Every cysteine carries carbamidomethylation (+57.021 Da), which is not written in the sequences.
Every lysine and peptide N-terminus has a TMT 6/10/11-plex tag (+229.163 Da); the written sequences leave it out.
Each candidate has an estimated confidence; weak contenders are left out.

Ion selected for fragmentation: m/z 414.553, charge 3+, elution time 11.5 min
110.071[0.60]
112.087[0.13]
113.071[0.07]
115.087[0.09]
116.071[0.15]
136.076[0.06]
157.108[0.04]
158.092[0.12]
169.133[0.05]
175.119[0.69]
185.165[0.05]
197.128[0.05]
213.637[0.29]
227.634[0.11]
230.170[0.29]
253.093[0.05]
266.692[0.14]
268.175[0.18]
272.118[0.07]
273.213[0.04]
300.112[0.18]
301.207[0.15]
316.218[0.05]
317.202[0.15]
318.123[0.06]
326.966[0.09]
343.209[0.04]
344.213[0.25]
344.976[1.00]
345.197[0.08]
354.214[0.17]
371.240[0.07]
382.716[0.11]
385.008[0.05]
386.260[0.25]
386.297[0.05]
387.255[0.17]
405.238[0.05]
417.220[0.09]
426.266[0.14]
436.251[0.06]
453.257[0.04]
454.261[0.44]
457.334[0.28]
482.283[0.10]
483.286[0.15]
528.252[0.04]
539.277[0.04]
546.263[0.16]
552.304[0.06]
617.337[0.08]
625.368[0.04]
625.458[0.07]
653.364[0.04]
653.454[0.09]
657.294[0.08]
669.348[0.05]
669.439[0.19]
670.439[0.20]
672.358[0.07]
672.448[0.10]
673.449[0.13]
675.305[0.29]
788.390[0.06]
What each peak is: [(175.119, "y1+"), (417.220, "y3+"), (546.263, "y4+"), (675.305, "y5+"), (788.390, "y6+"), (317.202, "b1+"), (454.261, "b2+"), (227.634, "b2++"), (157.108, "y1-H2O+"), (158.092, "y1-NH3+"), (528.252, "y4-H2O+"), (657.294, "y5-H2O+"), (436.251, "b2-H2O+"), (426.266, "a2+"), (110.071, "immonium H"), (112.087, "immonium R-NH3"), (230.170, "whole tag")]
Best hit: SHIEENQR
Confidence: 99%
Elemental formula: C48[13C]4H85N16[15N]O18; Calculated monoisotopic mass: 1240.6363 Da; Matched intensity: 38%; Species: Mus musculus

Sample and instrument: The sample originates from Mus musculus. Sample conditions: strain: C57BL/6N; sex: male and female mixed in TMT set. The proteins were cleaved with trypsin. Fragmentation by HCD; spectra measured on Orbitrap Exploris 240.